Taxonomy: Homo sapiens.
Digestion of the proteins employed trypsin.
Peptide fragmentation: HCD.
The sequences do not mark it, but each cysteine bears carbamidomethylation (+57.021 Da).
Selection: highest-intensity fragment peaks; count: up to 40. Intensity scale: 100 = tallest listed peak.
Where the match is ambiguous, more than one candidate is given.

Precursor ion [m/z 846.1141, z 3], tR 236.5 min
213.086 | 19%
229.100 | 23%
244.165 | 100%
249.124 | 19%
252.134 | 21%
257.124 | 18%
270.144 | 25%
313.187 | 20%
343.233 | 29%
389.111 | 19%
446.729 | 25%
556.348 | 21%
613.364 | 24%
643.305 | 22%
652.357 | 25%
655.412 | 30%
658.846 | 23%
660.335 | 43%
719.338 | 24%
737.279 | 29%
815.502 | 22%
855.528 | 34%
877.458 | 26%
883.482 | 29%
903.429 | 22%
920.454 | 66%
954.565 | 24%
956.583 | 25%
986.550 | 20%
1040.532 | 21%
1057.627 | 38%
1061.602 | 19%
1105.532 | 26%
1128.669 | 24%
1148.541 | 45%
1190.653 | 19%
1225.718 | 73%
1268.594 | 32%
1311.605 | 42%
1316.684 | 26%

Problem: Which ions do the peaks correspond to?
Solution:
| m/z | ion |
|---|---|
| 244.17 | y2 |
| 343.23 | y3 |
| 556.35 | y5 |
| 655.41 | y6 |
| 855.53 | y8 |
| 956.58 | y9 |
| 1057.63 | y10 |
| 1128.67 | y11 |
| 1225.72 | y12 |
| 613.36 | y12++ |
| 660.34 | b5 |
| 920.45 | b7 |
| 1148.54 | b9 |
| 1311.61 | b10 |
| 643.31 | b5-NH3 |
| 903.43 | b7-NH3 |
| 213.09 | int. PD |
| 229.10 | int. PM |
| 252.13 | int. PAT-H2O |
| 270.14 | int. PAT |
| 313.19 | int. VNV |

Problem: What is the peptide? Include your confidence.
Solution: [+43.0058]-LPDYKPYPMYPATTSLVNVVPK, probability 99%

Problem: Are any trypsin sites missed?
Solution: No, none.

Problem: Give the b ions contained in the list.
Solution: b5, b7, b9 and b10.

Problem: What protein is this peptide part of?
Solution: Cyclin-dependent kinase 5 (CDK5, Q00535), residues 233 to 254.